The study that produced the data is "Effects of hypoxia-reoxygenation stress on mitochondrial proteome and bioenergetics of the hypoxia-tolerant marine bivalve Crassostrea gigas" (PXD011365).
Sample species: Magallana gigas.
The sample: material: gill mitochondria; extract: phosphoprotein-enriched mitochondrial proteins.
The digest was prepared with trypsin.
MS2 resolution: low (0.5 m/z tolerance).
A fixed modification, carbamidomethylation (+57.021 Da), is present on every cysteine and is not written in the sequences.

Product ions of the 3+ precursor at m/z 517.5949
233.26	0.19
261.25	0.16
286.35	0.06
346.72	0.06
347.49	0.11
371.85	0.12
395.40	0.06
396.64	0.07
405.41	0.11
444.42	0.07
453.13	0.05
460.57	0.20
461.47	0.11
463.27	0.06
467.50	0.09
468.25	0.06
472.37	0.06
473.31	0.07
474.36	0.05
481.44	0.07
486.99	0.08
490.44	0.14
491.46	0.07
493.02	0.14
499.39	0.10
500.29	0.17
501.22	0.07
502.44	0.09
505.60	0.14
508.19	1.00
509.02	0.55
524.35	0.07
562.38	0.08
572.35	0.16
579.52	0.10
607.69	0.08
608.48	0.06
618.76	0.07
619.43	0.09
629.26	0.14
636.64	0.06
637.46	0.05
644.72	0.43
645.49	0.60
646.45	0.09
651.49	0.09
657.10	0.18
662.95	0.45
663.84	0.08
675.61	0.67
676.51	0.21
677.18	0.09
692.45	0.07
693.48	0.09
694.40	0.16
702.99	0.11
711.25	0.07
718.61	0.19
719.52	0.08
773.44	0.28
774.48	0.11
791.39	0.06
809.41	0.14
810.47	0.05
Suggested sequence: SQQEVGIDGLEFTK (near certain)
PTMs: none | Theoretical neutral mass: 1549.7624 Da | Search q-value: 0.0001
Annotation:
ion	m/z
b7(2+)	371.85
y3	395.40
y7(2+)	405.41
b4	473.31
y9(2+)	490.44
y4	524.35
b5	572.35
y5-H2O	619.43
b6	629.26
y6	694.40
b13(2+)	702.99
y7	809.41
y7 M+1	810.47